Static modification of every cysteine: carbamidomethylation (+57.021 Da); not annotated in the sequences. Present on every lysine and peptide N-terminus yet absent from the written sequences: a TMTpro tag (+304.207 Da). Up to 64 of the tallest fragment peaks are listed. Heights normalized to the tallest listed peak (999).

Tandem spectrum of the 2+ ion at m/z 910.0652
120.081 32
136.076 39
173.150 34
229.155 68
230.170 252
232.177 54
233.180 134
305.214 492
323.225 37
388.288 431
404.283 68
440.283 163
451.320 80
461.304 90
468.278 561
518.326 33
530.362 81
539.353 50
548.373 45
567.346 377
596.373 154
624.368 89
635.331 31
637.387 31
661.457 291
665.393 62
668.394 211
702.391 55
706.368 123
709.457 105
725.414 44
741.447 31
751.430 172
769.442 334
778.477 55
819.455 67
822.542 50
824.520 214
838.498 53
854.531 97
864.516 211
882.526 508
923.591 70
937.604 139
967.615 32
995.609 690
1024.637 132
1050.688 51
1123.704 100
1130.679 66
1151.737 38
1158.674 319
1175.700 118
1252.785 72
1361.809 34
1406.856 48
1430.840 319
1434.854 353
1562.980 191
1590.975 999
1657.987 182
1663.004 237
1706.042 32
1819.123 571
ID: YVTTLLYKPI
Certainty: secure, 99%
Other possibilities: -
Modifications: only the fixed ones
Formula: C76[13C]14H145N13[15N]4O21
Explained intensity: 68%
From protein: 5'-AMP-activated protein kinase subunit beta-1 (PRKAB1, A0A9F2WEQ6)
Neutral mass: 1818.116 Da
Ion assignments: 136.076: imm Y; 229.155: y2; 305.214: whole tag; 440.283: a1; 468.278: b1; 530.362: internal KP; 539.353: a2; 567.346: b2; 596.373: internal YK; 661.457: y3; 668.394: b3; 709.457: internal LYK; 741.447: a4; 751.430: b4-H2O; 769.442: b4; 822.542: internal LLYK; 824.520: y4; 854.531: a5; 864.516: b5-H2O; 882.526: b5; 937.604: y5; 967.615: a6; 995.609: b6; 1050.688: y6; 1130.679: a7; 1151.737: y7; 1158.674: b7; 1252.785: y8; 1562.980: a8; 1590.975: b8; 1819.123: parent

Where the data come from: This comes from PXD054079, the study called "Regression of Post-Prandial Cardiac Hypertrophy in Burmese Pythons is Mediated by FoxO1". Taxon: Python bivittatus. Sample conditions: material: heart ventricle tissue; mixed: pooled feeding timepoints (TMT multiplex). Proteolysis: trypsin. Data were collected on Q Exactive HF-X. Note that fragments of known charge are reported as if singly charged.